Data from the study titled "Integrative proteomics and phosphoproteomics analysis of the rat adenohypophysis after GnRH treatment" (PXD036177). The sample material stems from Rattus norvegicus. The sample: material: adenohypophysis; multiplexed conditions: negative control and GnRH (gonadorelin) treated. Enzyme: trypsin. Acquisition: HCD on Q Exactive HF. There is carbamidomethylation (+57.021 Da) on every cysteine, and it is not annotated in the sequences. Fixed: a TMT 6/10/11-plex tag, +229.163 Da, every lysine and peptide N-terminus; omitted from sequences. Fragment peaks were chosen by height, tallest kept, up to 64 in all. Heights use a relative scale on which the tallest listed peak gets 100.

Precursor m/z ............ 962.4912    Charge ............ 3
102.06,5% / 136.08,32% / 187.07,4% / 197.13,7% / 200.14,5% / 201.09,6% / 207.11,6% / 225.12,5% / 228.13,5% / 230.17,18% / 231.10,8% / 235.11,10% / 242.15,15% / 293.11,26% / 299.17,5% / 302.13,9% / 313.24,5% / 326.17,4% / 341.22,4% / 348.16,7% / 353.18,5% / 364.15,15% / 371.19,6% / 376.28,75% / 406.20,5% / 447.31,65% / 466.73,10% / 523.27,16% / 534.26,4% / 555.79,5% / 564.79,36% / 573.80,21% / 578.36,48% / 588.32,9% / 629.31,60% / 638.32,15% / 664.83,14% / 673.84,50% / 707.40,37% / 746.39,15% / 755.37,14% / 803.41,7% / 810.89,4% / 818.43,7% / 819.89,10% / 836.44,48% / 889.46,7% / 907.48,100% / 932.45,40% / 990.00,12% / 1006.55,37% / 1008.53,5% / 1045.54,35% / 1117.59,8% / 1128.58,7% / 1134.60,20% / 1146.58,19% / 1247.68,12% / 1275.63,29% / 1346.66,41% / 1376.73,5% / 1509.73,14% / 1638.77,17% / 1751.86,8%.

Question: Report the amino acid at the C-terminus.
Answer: Lysine, written K.

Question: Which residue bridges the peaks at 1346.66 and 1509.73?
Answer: The distance between the peaks is 163.07, which fits the residue mass of tyrosine (Y), 163.06.

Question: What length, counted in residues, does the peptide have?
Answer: Length: 23 residues.

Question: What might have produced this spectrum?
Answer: AGTEGTGELTEAYELQVAEEMAK, near certain, 99%

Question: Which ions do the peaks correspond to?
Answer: y6+ = 907.48, y1+ = 376.28, y2+ = 447.31, y3+ = 578.36, y5+ = 836.44, b12+ = 1346.66, b8+ = 932.45, y7+ = 1006.55, y4+ = 707.40, b9+ = 1045.54, immonium Y = 136.08, b11+ = 1275.63, int(YE) = 293.11, y8+ = 1134.60, b10+ = 1146.58, whole tag = 230.17, b14+ = 1638.77, int(LQ) = 242.15, b6+ = 746.39, int(EAY) = 364.15, b13+ = 1509.73, y9+ = 1247.68, int(AY) = 235.11, int(TEA) = 302.13, b4+ = 588.32, b15+ = 1751.86, int(TE) = 231.10, y6-H2O+ = 889.46, y5-H2O+ = 818.43, b10-H2O+ = 1128.58, b7+ = 803.41, int(EA) = 201.09, int(ELQ) = 371.19, int(AY-CO) = 207.11, int(QV) = 228.13, int(ELQ-H2O) = 353.18, immonium E = 102.06, int(QV-CO) = 200.14, int(YEL) = 406.20, int(QVA) = 299.17, y10+ = 1376.73, int(EG) = 187.07, int(YELQ) = 534.26, int(LQV) = 341.22

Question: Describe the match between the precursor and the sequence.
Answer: The expected m/z is 962.4879, making the error +3.5 ppm.